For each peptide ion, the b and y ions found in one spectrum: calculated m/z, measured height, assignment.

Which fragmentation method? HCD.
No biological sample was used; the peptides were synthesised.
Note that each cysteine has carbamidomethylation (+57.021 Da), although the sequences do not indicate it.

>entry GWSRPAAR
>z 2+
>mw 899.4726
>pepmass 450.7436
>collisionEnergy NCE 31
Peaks
175.119   74 = y1
207.627   1 = y4^2
244.108   69 = b2
246.156   5 = y2
285.677   4 = y5^2
317.193   2 = y3
328.169   2 = b6^2
329.193   9 = y6^2
331.140   3 = b3
363.688   1 = b7^2
414.246   100 = y4
422.233   4 = y7^2
487.241   26 = b4
655.331   11 = b6
657.379   5 = y6
726.368   36 = b7

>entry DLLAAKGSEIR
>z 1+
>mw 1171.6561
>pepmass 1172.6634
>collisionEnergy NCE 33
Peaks
175.119   37 = y1
229.118   19 = b2
288.203   52 = y2
342.202   39 = b3
413.239   32 = b4
417.246   5 = y3
484.277   18 = b5
504.278   7 = y4
561.299   11 = y5
669.393   11 = b7
689.394   8 = y6
756.425   7 = b8
760.431   7 = y7
831.468   4 = y8
885.468   12 = b9
944.552   4 = y9
998.552   6 = b10
1057.636   100 = y10

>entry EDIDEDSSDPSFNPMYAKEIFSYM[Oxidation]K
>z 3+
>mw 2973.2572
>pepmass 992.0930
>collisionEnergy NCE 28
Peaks
245.077   88 = b2
294.148   17 = y2
358.161   14 = b3
457.212   8 = y3
473.188   21 = b4
544.244   10 = y4
602.230   8 = b5
691.312   14 = y5
717.257   11 = b6
762.367   14 = y12^2
819.389   18 = y13^2
892.923   10 = y14^2
933.439   10 = y7
984.965   100 = y16^2
1042.479   8 = y17^2
1085.995   16 = y18^2
1129.511   15 = y19^2
1132.571   23 = y9
1187.024   19 = y20^2
1295.634   13 = y10
1309.059   13 = y22^2
1523.727   17 = y12

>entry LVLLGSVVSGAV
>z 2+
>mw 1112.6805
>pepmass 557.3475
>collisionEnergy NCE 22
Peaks
118.086   100 = y1
189.123   24 = y2
213.160   31 = b2
246.145   13 = y3
326.244   18 = b3
333.177   38 = y4
432.245   27 = y5
675.367   53 = y8
682.450   26 = b7
788.451   67 = y9
901.535   32 = y10
925.572   18 = b10
996.609   35 = b11

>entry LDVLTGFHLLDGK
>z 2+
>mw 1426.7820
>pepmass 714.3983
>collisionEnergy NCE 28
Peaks
147.113   6 = y1
204.134   45 = y2
229.118   40 = b2
319.161   23 = y3
328.187   98 = b3
432.245   17 = y4
441.271   13 = b4
494.267   15 = y9^2
542.318   12 = b5
545.329   14 = y5
550.809   36 = y10^2
599.340   3 = b6
600.343   56 = y11^2
657.856   24 = y12^2
682.388   25 = y6
746.408   3 = b7
829.457   14 = y7
883.467   10 = b8
886.478   69 = y8
987.526   100 = y9
996.551   14 = b9
1100.610   39 = y10
1109.635   9 = b10
1199.678   10 = y11
1224.662   22 = b11
1314.705   5 = y12

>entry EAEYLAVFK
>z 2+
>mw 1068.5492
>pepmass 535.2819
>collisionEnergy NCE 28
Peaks
147.113   16 = y1
201.087   19 = b2
289.189   2 = y5^2
294.181   55 = y2
330.130   7 = b3
370.721   6 = y6^2
393.250   34 = y3
435.242   1 = y7^2
464.287   100 = y4
493.193   1 = b4
577.371   85 = y5
606.277   1 = b5
677.314   1 = b6
740.434   77 = y6
869.477   48 = y7
940.514   9 = y8

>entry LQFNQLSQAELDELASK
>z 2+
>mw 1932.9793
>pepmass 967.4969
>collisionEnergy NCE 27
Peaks
147.113   7 = y1
234.145   29 = y2
242.150   100 = b2
305.182   36 = y3
389.218   21 = b3
418.266   19 = y4
503.261   25 = b4
547.309   17 = y5
631.320   22 = b5
662.336   19 = y6
744.404   16 = b6
775.420   17 = y7
831.436   4 = b7
846.926   8 = y15^2
904.462   20 = y8
910.955   2 = y16^2
959.495   16 = b8
975.499   28 = y9
1030.532   3 = b9
1103.558   15 = y10
1159.574   2 = b10
1190.590   64 = y11
1272.658   1 = b11
1303.674   27 = y12
1387.685   1 = b12
1431.733   8 = y13
1516.728   1 = b13
1545.776   11 = y14
1629.812   1 = b14
1692.844   11 = y15
1700.849   1 = b15

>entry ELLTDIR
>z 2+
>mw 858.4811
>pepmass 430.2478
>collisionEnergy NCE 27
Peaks
175.119   9 = y1
243.134   20 = b2
252.642   3 = y4^2
288.203   100 = y2
309.184   15 = y5^2
356.218   1 = b3
365.727   1 = y6^2
403.230   39 = y3
457.266   1 = b4
504.278   84 = y4
572.293   1 = b5
617.362   58 = y5
730.446   2 = y6